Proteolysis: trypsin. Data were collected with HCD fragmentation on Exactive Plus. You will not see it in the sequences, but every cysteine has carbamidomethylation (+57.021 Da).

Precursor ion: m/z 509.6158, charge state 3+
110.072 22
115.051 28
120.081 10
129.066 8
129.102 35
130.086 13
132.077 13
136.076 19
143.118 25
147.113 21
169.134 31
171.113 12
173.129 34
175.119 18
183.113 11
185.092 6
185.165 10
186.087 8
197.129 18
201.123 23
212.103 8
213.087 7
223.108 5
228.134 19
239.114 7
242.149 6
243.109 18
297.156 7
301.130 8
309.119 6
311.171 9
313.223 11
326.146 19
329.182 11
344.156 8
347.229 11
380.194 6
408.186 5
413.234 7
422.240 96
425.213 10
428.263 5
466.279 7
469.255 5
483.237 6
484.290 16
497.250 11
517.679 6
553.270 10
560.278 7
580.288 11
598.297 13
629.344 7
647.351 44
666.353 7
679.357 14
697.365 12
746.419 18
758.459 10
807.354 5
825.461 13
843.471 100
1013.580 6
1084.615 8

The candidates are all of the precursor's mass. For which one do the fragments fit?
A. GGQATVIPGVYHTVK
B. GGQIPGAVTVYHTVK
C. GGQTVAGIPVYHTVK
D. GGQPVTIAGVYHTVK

C - GGQTVAGIPVYHTVK. Counting the matched b and y ions gives 8 for A, 7 for B, 12 for C and 7 for D.

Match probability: 99%
Fragment annotation: 147.11 is y1; 347.23 is y3; 484.29 is y4; 647.35 is y5; 746.42 is y6; 843.47 is y7; 422.24 is y7²⁺; 1013.58 is y9; 1084.62 is y10; 115.05 is b2; 243.11 is b3; 344.16 is b4; 129.10 is y1-H2O; 130.09 is y1-NH3; 466.28 is y4-H2O; 629.34 is y5-H2O; 825.46 is y7-H2O; 413.23 is y7-H2O²⁺; 326.15 is b4-H2O; 425.21 is b5-H2O; 553.27 is b7-H2O; 666.35 is b8-H2O; 129.07 is internal AG; 143.12 is internal VA-CO; 169.13 is internal PV-CO; 171.11 is internal VA; 173.13 is internal TV-CO; 183.11 is internal TV-H2O; 186.09 is internal GQ; 197.13 is internal PV; 201.12 is internal TV; 228.13 is internal VAG; 239.11 is internal HT; 242.15 is internal AGI; 301.13 is internal YH; 311.17 is internal QTV-H2O; 329.18 is internal QTV; 497.25 is internal PVYH; 598.30 is internal PVYHT; 697.37 is internal PVYHTV; 110.07 is imm(H); 136.08 is imm(Y)